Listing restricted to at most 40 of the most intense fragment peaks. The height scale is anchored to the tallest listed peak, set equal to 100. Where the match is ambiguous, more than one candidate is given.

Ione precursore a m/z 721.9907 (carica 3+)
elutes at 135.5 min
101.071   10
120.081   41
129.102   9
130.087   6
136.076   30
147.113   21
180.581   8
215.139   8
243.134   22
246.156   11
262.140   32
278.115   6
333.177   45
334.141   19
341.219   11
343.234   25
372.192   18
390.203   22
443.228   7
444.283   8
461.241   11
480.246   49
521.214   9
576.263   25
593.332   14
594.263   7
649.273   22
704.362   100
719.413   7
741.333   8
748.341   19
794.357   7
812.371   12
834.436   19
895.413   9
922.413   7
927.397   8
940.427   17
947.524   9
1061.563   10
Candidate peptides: {"GPQ(+0.98)LFHMDPSGTFVQC(+57.02)DAR": "80%"}
Measured neutral mass: 2162.950 Da
Peak identities: 246.156: y2+, 521.214: y4+, 649.273: y5+, 748.341: y6+, 895.413: y7+, 812.371: b7+, 927.397: b8+, 101.071: Imm-Q, 120.081: Imm-F

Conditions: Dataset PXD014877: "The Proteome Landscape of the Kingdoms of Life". Conditions of this sample: organism: Gallus gallus; fraction: high-pH fraction 7. For digestion, trypsin was used. Precursors were fragmented using HCD; instrument: Q Exactive.